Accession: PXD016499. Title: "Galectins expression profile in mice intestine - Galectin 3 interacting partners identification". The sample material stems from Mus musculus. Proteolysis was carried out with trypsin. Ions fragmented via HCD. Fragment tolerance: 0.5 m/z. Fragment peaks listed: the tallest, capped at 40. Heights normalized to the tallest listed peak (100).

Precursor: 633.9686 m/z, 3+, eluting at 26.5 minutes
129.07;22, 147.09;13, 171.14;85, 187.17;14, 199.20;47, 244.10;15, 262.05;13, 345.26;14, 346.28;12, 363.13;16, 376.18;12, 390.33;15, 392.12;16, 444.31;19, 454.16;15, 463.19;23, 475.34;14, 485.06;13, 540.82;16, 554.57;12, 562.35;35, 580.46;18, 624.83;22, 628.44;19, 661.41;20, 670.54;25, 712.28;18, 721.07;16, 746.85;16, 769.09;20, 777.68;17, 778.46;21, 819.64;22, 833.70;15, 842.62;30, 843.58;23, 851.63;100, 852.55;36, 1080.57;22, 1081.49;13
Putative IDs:
#1 VVFNTMQSGQW(+31.99)GKEEK (less likely, 35%)
#2 something unlisted (more likely than not, 65%)
Precursor neutral mass: 1898.884 Da
Identified fragments: 129.07 is y1-18 | 147.09 is y1 | 171.14 is a2 | 199.20 is b2 | 454.16 is b8^2 | 540.82 is y9^2 | 661.41 is y11-18^2 | 670.54 is y11^2 | 721.07 is y12^2 | 769.09 is y13-18^2 | 777.68 is y13^2 | 842.62 is y14-18^2 | 851.63 is y14^2 | 1080.57 is y9 | 1081.49 is y9+i